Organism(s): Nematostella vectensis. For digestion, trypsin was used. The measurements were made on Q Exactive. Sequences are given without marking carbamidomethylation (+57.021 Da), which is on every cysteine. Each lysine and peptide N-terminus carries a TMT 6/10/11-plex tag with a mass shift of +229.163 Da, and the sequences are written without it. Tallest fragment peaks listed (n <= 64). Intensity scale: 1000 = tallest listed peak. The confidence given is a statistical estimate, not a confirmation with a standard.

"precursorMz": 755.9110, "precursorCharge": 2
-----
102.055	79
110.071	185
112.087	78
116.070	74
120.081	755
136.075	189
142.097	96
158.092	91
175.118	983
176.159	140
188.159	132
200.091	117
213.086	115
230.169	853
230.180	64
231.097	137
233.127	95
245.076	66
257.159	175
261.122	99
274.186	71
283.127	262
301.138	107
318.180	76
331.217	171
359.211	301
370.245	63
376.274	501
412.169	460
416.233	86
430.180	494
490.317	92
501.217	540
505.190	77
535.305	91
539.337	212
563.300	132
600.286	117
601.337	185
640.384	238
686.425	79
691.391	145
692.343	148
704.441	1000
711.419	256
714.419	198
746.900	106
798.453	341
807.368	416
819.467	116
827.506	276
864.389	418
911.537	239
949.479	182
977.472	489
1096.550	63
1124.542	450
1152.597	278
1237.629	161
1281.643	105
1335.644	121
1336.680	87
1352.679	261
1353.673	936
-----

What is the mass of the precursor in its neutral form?
A neutral mass of 1509.807 Da follows from (m/z − 1.00728) × 2.

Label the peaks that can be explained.
175.118 y1, 274.186 y2, 704.441 y6, 819.467 y7, 1152.597 y10, 359.211 b1, 416.233 b2, 563.300 b3, 692.343 b4, 807.368 b5, 864.389 b6, 977.472 b7, 1124.542 b8, 1237.629 b9, 158.092 y1-NH3, 257.159 y2-NH3, 370.245 y3-NH3, 331.217 a1, 535.305 a3, 949.479 a7, 1096.550 a8, 746.900 prec-H2O++, 245.076 ED internal, 318.180 GLF internal, 102.055 immonium E, 112.087 immonium R-NH3, 120.081 immonium F, 230.169 tag ion

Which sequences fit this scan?
EGFEDGLFLVR
Estimated confidence: 0.99

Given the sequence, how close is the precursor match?
Calc. m/z 755.9088, error +2.9 ppm.

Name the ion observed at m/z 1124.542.
m/z 1124.542 = b8; the first 8 residues (EGFEDGLF), charge 1+.

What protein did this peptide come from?
SH2 domain-containing protein (NEMVEDRAFT_v1g205661, A7S295), residues 551 to 561.